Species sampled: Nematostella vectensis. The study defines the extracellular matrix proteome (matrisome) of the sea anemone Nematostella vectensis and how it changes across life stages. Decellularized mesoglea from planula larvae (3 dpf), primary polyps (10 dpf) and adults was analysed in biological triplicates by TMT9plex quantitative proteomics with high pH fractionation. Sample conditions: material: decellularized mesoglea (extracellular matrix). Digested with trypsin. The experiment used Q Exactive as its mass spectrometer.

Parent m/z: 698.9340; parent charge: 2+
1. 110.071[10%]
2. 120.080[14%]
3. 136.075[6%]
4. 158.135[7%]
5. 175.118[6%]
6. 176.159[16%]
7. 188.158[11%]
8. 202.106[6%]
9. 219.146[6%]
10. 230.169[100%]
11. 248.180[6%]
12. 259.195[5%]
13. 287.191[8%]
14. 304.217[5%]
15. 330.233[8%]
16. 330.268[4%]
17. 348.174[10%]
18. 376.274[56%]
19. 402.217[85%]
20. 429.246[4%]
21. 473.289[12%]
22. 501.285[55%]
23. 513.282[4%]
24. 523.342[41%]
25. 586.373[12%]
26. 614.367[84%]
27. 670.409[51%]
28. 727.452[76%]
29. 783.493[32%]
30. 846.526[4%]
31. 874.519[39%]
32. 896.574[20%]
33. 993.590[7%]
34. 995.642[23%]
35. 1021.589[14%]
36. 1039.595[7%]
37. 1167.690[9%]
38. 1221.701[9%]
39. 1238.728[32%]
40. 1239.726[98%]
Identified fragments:
  376.27 y1+ +K(+229.16)
  523.34 y2+ +F
  670.41 y3+ +F
  783.49 y4+ +L
  896.57 y5+ +L
  995.64 y6+ +V
  287.19 b1+ +(+229.16)-G
  402.22 b2+ +D
  501.29 b3+ +V
  614.37 b4+ +L
  727.45 b5+ +L
  874.52 b6+ +F
  1021.59 b7+ +F
  259.20 a1+
  473.29 a3+
  586.37 a4+
  846.53 a6+
  993.59 a7+
  120.08 F immonium
  230.17 whole tag
Best candidate: (+229.16)-GDVLLFFK(+229.16) [0.99]
Modified residues: a TMT 6/10/11-plex tag on the N-terminus and a TMT 6/10/11-plex tag on K8
Chemical formula: C63[13C]8H111N11[15N]2O15
Explained intensity: 74%
From protein: Ubiquitin carboxyl-terminal hydrolase 7 (NEMVEDRAFT_v1g172482, A7SNG8)
Species: Nematostella vectensis
Precursor neutral mass: 1395.853 Da